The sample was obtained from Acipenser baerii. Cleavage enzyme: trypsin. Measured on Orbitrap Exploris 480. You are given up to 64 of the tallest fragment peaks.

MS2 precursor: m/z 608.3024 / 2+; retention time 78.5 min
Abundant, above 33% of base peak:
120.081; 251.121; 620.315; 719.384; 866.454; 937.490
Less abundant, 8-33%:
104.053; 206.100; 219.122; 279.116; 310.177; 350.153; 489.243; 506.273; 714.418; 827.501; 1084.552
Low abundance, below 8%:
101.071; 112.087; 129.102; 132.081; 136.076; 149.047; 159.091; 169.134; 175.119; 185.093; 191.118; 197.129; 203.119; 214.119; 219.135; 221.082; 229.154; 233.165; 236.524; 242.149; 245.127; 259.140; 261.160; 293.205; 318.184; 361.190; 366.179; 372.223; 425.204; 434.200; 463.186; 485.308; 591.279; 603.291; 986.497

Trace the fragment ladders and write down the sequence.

The precursor sits at m/z 608.3024 with charge 2+, so the neutral mass is 1214.590 Da.

With water plus a proton (19.018) as the starting point, the y ladder from the C-terminus reads:
y1 175.119: +156.101 = R
y 506.273: +331.154 = a stretch of undetermined residues
y 620.315: +114.042 = N
y 719.384: +99.069 = V
y 866.454: +147.070 = F
y 937.490: +71.036 = A
y 1084.552: +147.062 = F
The whole peptide (MH+) lies 131.05 above the last y ion, matching M

b ladder (N-terminus first), start = proton (1.007):
b2 279.116: +278.109 = tentatively D + Y, or F + M, order unknown
b3 350.153: +71.037 = A

These steps get as far as MFAFVN[331.154]R, leaving the gaps open.

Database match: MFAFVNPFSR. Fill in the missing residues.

331.154: PFS, 331.153 by calculation
The whole peptide comes to 1214.591 Da, against 1214.590 measured.

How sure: almost certain, 99%
Peak identities:
immonium M	104.053
immonium R-17	112.087
immonium F	120.081
y1	175.119
int(VN)	214.119
y2-17	245.127
a2	251.121
b2	279.116
int(AFV)	318.184
b3	350.153
int(FVN)	361.190
int(FAF)	366.179
y4-17	489.243
y4	506.273
y5-17	603.291
y5	620.315
y6	719.384
y7	866.454
y8	937.490
y9	1084.552